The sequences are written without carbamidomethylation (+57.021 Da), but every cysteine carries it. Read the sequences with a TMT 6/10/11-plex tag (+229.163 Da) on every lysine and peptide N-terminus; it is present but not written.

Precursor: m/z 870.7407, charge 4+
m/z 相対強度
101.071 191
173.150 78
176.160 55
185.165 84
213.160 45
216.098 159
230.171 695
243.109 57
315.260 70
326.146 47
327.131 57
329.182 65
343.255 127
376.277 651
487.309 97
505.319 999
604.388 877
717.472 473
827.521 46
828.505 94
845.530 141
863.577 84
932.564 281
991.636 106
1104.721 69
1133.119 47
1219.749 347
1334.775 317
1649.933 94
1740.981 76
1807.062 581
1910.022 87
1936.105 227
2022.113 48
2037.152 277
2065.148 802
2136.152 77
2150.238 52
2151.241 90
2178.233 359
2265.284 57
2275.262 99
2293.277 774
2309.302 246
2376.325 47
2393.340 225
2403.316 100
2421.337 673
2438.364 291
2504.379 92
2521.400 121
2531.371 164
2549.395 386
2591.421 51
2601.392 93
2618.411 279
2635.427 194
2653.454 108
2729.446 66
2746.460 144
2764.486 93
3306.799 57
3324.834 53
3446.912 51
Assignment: LYKQLDDKDEEINQQSQLVEK - 0.99
Monoisotopic mass: 3478.9331 Da
Explained intensity: 69%
Bond coverage: 16 of 20
Protein: Kinesin-1 heavy chain (KIF5B, P33176)
Residues: 428-448
Precursor neutral mass: 3478.934 Da
Peaks accounted for:
  101.071 imm Q
  185.165 int. LV-28
  213.160 int. LV
  216.098 int. QS
  230.171 whole tag
  243.109 int. NQ
  315.260 a1
  329.182 int. SQL
  343.255 b1
  376.277 y1
  487.309 y2-18
  505.319 y2
  604.388 y3
  717.472 y4
  827.521 y5-18
  828.505 y5-17
  845.530 y5
  863.577 b3
  932.564 y6
  991.636 b4
  1104.721 b5
  1219.749 b6
  1334.775 b7
  1807.062 b9
  1936.105 b10
  2037.152 a11
  2065.148 b11
  2150.238 a12
  2151.241 a12 iso1
  2178.233 b12
  2275.262 b13-17
  2403.316 b14-17
  2531.371 b15-17
  2618.411 b16-17
  2635.427 b16
  2746.460 b17-17

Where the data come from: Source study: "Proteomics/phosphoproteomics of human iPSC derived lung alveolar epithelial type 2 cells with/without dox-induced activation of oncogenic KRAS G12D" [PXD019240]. The biological source of the sample is Homo sapiens. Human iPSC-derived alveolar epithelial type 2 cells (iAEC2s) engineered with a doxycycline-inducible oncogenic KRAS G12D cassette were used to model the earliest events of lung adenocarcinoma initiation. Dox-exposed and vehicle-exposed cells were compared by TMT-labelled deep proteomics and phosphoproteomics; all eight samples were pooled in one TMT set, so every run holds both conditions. Conditions of this sample: strain: iPSC line with NKX2-1 GFP and SFTPC tdTomato reporters; material: iPSC-derived alveolar epithelial type 2 cells; genotype: doxycycline-inducible KRAS G12D in AAVS1; extract: whole proteome; tmt mix: doxycycline vs vehicle. Peptides were generated by digestion with trypsin. Spectra were acquired on Q Exactive HF-X. Fragment m/z values are singly charged equivalents where a charge could be assigned, and as recorded otherwise.